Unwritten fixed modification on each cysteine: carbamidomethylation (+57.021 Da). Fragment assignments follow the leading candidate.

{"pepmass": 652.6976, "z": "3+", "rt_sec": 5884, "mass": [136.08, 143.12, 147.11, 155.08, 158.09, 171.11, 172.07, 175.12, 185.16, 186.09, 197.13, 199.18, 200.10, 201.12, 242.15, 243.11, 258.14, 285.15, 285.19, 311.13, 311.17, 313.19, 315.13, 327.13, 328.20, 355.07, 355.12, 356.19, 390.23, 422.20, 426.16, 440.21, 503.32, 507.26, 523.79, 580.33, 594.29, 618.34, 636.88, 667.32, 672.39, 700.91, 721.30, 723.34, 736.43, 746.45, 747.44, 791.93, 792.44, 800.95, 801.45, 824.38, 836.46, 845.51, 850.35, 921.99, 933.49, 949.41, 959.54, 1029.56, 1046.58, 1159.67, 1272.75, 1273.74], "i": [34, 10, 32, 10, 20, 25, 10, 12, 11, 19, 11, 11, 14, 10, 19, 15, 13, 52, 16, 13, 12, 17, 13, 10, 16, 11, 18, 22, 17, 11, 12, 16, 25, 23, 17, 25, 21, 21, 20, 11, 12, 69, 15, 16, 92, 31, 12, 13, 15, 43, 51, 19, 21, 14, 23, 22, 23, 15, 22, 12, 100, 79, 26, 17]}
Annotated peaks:
- y1, 147.11
- y4, 390.23
- y5, 503.32
- y6, 618.34
- y7, 746.45
- y8, 845.51
- y9, 959.54
- y10, 1046.58
- y10²⁺, 523.79
- y11, 1159.67
- y11²⁺, 580.33
- y12, 1272.75
- y12²⁺, 636.88
- y13²⁺, 672.39
- y14²⁺, 700.91
- y15²⁺, 736.43
- y16²⁺, 800.95
- y17²⁺, 836.46
- y19²⁺, 921.99
- b2, 171.11
- b3, 285.15
- b4, 356.19
- y3-H2O, 285.19
- y10-NH3, 1029.56
- y16-H2O²⁺, 791.93
- a2, 143.12
- a4, 328.20
- int. NA-CO, 158.09
- int. GN, 172.07
- int. NA, 186.09
- int. AGA, 200.10
- int. LS, 201.12
- int. GAI, 242.15
- int. GNA, 243.11
- int. ISG, 258.14
- int. AGAI, 313.19
- int. NAE, 315.13
Proposed peptides:
* LGNAEAGAILSNVKDISGVK (99%)
Modifications: none
Molecular formula: C84H146N24O29
Precursor error: +1.1 ppm
Explained intensity: 69%
Bond coverage: 17 of 19
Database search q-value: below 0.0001
Taxon: Bacillus atrophaeus
Residues whose order the peaks leave open: S17-V19

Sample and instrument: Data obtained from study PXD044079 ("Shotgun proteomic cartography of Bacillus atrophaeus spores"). Source organism: Bacillus atrophaeus ATCC 9372. Sample details: strain: ATCC 9372; material: spores; extract: SDS-PAGE single band, trypsin digest. Digestion enzyme: trypsin. For these measurements the instrument was Q Exactive HF.